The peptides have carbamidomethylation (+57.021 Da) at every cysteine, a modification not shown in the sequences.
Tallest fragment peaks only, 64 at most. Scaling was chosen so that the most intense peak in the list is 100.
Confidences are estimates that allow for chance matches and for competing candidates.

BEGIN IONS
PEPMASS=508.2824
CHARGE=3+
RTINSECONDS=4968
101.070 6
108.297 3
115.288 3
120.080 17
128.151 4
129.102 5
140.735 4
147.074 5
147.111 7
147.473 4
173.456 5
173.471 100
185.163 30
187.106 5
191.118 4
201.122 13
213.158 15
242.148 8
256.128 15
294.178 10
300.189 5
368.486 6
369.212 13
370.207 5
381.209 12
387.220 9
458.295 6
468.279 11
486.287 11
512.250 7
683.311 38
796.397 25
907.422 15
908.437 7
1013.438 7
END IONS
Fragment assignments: 101.070: imm Q | 120.080: imm F | 129.102: y1-H2O+ | 147.111: y1+ | 185.163: a2+ | 187.106: internal SV | 201.122: internal IS | 213.158: b2+ | 242.148: internal LQ | 294.178: y2+ | 300.189: b3+ | 369.212: b4-H2O+ | 381.209: y3+ | 387.220: b4+ | 458.295: a5+ | 468.279: b5-H2O+ | 486.287: b5+ | 512.250: y4+ | 683.311: y6+ | 796.397: y7+ | 907.422: y8-NH3+
Sequence: VISSVLQLGNMSFK, probability 99%
Elemental formula: C68H115N17O20S
Calculated monoisotopic mass: 1521.8225 Da
Error: +1.9 ppm
Backbone bonds with an ion: 10 of 13
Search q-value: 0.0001
Neutral mass: 1521.825 Da

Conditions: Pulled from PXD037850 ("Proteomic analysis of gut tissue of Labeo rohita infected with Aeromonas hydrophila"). The sample was sourced from Labeo rohita. Experimental condition: material: intestine tissue; treatment: vehicle (PBS injection); time: 48 hours post infection. Protease: trypsin. Peptides were fragmented with HCD and the spectra were recorded on Orbitrap Fusion.